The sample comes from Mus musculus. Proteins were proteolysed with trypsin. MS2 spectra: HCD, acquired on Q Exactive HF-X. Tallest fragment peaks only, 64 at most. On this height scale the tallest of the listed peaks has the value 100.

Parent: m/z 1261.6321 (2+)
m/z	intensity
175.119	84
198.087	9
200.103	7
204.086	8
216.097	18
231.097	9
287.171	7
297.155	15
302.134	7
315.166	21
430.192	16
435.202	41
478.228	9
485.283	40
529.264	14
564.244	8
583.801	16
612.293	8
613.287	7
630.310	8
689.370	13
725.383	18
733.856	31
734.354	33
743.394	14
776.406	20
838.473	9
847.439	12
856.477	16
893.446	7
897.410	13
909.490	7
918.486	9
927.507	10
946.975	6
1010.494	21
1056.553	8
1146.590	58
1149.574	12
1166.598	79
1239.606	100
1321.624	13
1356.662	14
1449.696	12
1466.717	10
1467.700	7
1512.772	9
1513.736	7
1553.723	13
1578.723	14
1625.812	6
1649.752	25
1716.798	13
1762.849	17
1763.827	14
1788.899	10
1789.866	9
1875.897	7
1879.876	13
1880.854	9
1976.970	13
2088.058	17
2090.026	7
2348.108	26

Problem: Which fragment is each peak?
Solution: 175.119 (y1); 1166.598 (y9); 1146.590 (y20^2); 435.202 (y3); 734.354 (y6); 733.856 (y12^2); 2348.108 (b21); 1649.752 (y14-17); 1010.494 (y8); 725.383 (b7-18); 2088.058 (b19); 1762.849 (y15-17); 430.192 (b4); 856.477 (b8); 1578.723 (y13-17); 743.394 (b7); 529.264 (b5); 1356.662 (b13); 1976.970 (y17-17); 1321.624 (y11-17); 897.410 (y7); 1449.696 (y12-17); 1149.574 (y9-17); 1466.717 (y12); 927.507 (b9); 1788.899 (b16); 231.097 (b2); 1512.772 (b14); 838.473 (b8-18); 1056.553 (b10); 564.244 (y4); 612.293 (b6-18); 630.310 (b6); 909.490 (b9-18); 1875.897 (y16-17); 302.134 (b3); 200.103 (int AQ); 613.287 (b6-17); 946.975 (y16^2)

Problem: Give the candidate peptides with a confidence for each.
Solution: TEAQVTLLAEQGDRLYGLEMER - 99%

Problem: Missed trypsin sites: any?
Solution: Missed cleavage count: 1; located after R14.

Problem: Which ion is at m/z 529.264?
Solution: The annotation at m/z 529.264 is b5, which stands for the first 5 residues (TEAQV), charge 1+.